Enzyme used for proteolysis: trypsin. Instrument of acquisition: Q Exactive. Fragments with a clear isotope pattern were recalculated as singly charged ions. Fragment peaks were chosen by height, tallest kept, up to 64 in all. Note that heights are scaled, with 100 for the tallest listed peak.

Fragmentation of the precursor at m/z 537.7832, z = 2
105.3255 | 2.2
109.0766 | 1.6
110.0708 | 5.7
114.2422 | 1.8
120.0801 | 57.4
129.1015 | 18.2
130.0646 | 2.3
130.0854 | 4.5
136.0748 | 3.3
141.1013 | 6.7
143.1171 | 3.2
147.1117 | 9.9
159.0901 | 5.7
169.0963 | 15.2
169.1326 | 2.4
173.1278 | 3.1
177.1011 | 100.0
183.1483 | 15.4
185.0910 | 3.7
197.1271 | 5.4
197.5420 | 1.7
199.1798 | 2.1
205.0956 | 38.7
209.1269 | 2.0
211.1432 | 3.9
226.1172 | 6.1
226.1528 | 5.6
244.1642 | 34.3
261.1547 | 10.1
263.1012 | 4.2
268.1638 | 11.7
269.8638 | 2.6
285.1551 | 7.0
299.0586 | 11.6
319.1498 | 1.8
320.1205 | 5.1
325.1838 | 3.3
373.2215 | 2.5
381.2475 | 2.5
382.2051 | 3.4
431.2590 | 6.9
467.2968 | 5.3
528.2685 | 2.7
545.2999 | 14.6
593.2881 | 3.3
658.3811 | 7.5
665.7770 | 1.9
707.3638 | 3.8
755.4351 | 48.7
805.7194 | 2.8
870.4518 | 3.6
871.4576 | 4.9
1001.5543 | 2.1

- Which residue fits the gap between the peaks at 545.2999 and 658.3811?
  It works out to 113.0812, which fits leucine or isoleucine (L/I) (residue mass 113.0841).

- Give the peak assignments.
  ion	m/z
immonium F	120.08
y1-H2O	129.10
y1-NH3	130.09
y1	147.11
a2	177.10
internal PI-CO	183.15
b2	205.10
internal PI	211.14
y2	261.15
internal FD	263.10
internal ING	285.16
b3	320.12
internal PIN	325.18
internal PING	382.21
y4	431.26
y5-NH3	528.27
y5	545.30
y6	658.38
y7	755.44
y8	870.45

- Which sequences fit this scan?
  1. GFDPINGLNK (99%)

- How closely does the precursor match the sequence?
  Using the theoretical m/z of 537.7826, one obtains an error of +1.2 ppm.

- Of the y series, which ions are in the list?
  y1, y2, y4, y5, y6, y7 and y8.

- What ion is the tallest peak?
  Identity of m/z 177.1011: a2 - the first 2 residues (GF), charge 1+, minus CO.

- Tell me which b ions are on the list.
  b2 and b3.